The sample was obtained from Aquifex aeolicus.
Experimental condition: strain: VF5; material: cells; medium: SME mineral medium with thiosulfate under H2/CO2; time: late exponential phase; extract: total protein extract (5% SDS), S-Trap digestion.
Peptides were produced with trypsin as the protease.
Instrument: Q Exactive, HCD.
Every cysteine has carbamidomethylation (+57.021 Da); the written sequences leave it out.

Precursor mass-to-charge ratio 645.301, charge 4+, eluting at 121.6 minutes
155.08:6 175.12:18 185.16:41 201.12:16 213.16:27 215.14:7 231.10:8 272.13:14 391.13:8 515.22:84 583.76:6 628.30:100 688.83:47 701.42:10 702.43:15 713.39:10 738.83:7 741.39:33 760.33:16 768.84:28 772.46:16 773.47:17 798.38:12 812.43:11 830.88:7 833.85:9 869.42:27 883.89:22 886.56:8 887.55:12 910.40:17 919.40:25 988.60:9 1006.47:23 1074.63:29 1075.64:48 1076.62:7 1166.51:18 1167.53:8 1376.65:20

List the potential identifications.
RN[Deamidated]GADIIATECPLCHASLEMYR (98%)

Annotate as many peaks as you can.
175.12 (y1+), 798.38 (y6+), 869.42 (y7+), 1006.47 (y8+), 1166.51 (y9+), 583.76 (y9++), 1376.65 (y11+), 688.83 (y11++), 768.84 (y12++), 883.89 (y14++), 919.40 (y15++), 272.13 (b2+), 515.22 (b5+), 628.30 (b6+), 741.39 (b7+), 812.43 (b8+), 760.33 (y12-NH3++), 910.40 (y15-H2O++), 713.39 (a7+), 201.12 (internal SL), 231.10 (internal TE), 391.13 (internal TEC)

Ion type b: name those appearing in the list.
b2, b5, b6, b7 and b8.